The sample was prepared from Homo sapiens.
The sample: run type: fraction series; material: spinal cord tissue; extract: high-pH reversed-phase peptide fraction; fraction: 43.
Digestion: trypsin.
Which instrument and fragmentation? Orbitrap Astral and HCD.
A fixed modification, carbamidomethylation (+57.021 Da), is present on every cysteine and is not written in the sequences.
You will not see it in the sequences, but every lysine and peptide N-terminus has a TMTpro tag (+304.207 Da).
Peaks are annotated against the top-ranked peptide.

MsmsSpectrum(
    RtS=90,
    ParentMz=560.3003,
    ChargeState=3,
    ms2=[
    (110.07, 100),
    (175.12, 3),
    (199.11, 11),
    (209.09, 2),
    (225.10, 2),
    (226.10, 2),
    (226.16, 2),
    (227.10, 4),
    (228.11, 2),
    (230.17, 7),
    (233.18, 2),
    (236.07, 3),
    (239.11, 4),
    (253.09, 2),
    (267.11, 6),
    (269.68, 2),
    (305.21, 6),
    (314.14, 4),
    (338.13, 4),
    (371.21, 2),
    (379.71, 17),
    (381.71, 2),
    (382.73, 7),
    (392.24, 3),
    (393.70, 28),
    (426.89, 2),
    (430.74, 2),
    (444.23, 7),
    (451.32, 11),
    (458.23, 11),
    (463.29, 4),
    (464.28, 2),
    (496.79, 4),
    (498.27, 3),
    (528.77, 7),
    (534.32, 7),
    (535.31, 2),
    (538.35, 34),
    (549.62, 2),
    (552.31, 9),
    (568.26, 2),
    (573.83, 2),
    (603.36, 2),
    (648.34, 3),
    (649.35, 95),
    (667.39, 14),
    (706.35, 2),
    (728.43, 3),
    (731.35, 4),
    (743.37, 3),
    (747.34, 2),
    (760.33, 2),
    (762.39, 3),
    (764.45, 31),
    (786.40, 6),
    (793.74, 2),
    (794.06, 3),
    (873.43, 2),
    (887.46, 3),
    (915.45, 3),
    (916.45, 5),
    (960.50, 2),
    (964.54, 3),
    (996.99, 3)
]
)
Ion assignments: 451.32 is y1 +K | 226.16 is y1++ | 538.35 is y2 +S | 269.68 is y2++ | 667.39 is y3 +E | 764.45 is y4 +P | 382.73 is y4++ | 392.24 is b1 +S | 463.29 is b2 +A | 534.32 is b3 +A | 649.35 is b4 +D | 786.40 is b5 +H | 393.70 is b5++ | 915.45 is b6 +E | 458.23 is b6++ | 887.46 is a6 | 199.11 is internal EP-CO | 209.09 is internal EP-H2O | 225.10 is internal DH-CO | 227.10 is internal EP | 239.11 is internal HE-CO | 253.09 is internal DH | 267.11 is internal HE | 110.07 is imm H | 305.21 is intact tag
Best candidate: SAADHEPESK, very high, 99%
PTMs: only the fixed ones
Chemical formula: C59[13C]14H117N15[15N]4O25
Calculated mass: 1677.8819 Da
Error: -1.7 ppm
Share of listed intensity explained: 75%
Bonds covered: 9 of 9
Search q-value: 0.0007
Organism: Homo sapiens
Precursor neutral mass: 1677.879 Da